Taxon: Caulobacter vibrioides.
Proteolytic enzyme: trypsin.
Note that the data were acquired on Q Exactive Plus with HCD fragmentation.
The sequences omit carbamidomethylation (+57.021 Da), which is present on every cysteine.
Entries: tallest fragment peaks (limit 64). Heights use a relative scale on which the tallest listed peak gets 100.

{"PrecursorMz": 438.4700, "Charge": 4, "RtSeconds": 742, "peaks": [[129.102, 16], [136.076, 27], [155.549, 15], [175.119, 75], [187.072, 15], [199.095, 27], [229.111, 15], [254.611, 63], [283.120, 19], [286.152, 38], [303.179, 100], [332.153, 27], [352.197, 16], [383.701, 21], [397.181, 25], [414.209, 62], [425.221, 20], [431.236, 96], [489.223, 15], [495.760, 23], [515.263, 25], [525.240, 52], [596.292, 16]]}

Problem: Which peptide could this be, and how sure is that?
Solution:
1) LTHYPHQLSGGEQQR	99%

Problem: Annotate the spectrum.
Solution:
303.179 y2
431.236 y3
175.119 y1
414.209 y3-NH3
286.152 y2-NH3
136.076 imm. Y
515.263 b4
495.760 b8^2
352.197 b3
187.072 GE internal

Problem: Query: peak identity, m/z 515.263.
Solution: The annotation at m/z 515.263 is b4, which stands for the first 4 residues (LTHY), charge 1+.